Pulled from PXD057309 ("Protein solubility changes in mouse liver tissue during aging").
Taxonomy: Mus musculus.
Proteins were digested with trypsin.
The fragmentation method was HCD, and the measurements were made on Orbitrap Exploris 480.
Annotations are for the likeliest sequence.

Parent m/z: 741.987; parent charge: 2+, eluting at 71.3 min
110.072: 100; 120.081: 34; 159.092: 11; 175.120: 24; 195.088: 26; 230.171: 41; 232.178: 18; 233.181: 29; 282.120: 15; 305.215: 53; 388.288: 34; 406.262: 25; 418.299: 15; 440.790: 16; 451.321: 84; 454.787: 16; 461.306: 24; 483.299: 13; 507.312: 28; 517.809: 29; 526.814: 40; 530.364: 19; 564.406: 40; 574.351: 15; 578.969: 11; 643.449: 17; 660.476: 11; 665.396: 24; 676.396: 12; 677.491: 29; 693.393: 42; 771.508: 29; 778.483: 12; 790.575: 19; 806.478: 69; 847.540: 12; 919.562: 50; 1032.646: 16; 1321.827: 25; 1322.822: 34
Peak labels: 451.321 [y1 +K[+304.2071]], 564.406 [y2 +L], 677.491 [y3 +L], 790.575 [y4 +L], 406.262 [b1 +[+304.2071]-T], 507.312 [b2 +T], 693.393 [b3 +W], 806.478 [b4 +L], 919.562 [b5 +L], 1032.646 [b6 +L], 665.396 [a3], 778.483 [a4], 159.092 [Imm-W], 305.215 [whole tag]
Interpretation: [+304.2071]-TTWLLLK[+304.2071] - 99%
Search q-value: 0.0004
Protein match: Actin-binding LIM protein 2 (Ablim2, Q8BL65)
Species: Mus musculus
Observed mass: 1481.959 Da